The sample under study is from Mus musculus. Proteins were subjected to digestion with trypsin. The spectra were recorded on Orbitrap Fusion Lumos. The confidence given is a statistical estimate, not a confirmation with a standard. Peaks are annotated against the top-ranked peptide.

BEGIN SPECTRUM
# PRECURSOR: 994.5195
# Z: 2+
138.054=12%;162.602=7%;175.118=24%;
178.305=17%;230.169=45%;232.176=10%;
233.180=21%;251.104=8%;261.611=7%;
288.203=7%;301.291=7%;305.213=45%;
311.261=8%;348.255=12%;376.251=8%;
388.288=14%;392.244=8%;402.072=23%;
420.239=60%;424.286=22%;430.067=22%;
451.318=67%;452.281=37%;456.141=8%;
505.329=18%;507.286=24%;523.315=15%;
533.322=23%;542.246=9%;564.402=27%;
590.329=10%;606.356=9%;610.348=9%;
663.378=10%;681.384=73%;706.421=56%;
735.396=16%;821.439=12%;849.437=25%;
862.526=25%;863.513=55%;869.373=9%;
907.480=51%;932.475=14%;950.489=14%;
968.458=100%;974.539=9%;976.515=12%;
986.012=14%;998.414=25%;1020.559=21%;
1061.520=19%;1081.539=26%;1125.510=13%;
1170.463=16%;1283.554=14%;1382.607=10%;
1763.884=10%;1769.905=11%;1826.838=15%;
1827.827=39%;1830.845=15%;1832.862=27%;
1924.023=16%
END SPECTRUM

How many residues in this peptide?
A total of 11 residues.

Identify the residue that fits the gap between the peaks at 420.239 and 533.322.
The two peaks differ by 113.083; this matches leucine or isoleucine (L/I), residue mass 113.084.

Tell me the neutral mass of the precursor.
1987.024 Da [(m/z − 1.00728) × 2].

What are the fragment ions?
| m/z | ion |
|---|---|
| 451.318 | y1 +K[TMTpro] |
| 564.402 | y2 +L |
| 863.513 | y5 +PSD |
| 420.239 | b1 +[TMTpro]-D |
| 533.322 | b2 +I |
| 735.396 | b3 +W[Oxidation] |
| 849.437 | b4 +N |
| 1125.510 | b6 +M[Oxidation]E |
| 974.539 | y6-H2O |
| 932.475 | b5-CH4SO |
| 1061.520 | b6-CH4SO |
| 392.244 | a1 |
| 505.329 | a2 |
| 821.439 | a4 |
| 305.213 | tag ion |

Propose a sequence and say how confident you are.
{"[TMTpro]-DIW[Oxidation]NM[Oxidation]EPSDLK[TMTpro]": "90%"}

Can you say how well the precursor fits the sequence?
theoretical_mz=994.5182; error=+1.3 ppm.